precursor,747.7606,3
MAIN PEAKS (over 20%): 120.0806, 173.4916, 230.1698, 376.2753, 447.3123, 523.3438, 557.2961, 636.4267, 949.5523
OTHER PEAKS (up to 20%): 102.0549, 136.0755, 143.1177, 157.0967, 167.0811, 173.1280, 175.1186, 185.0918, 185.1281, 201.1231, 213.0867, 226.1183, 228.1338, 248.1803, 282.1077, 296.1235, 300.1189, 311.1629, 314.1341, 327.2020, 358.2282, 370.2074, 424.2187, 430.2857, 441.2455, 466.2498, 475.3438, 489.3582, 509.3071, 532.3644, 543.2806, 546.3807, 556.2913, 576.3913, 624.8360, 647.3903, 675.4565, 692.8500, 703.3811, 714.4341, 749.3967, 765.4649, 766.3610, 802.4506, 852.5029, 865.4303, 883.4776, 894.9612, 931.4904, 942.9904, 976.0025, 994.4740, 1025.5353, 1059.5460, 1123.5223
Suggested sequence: IAAANLVGIGLPSDPSELFK[TMT6plex]
Reliability: firm, 99%
PTMs: a TMT 6/10/11-plex tag on K20; Calculated mass: 2240.2619 Da; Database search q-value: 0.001; Measured neutral mass: 2240.260 Da
Peak assignments:
- y1, 376.2753
- y2, 523.3438
- y3, 636.4267
- y4, 765.4649
- y5, 852.5029
- y6, 949.5523
- y9²⁺, 624.8360
- b2, 185.1281
- b4, 327.2020
- b5, 441.2455
- b5-NH3, 424.2187
- int. GIG, 228.1338
- int. PSD-H2O, 282.1077
- int. PSE-H2O, 296.1235
- int. PSD, 300.1189
- int. PSE, 314.1341
- int. AANL, 370.2074
- immonium E, 102.0549
- immonium F, 120.0806
- cleaved tag, 230.1698

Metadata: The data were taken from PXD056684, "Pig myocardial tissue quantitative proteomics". Sampled organism(s): Sus scrofa domesticus. Sample details: strain: Large White; material: myocardial tissue. Enzyme used for proteolysis: trypsin. The instrument was Orbitrap Fusion, and the fragmentation method was HCD.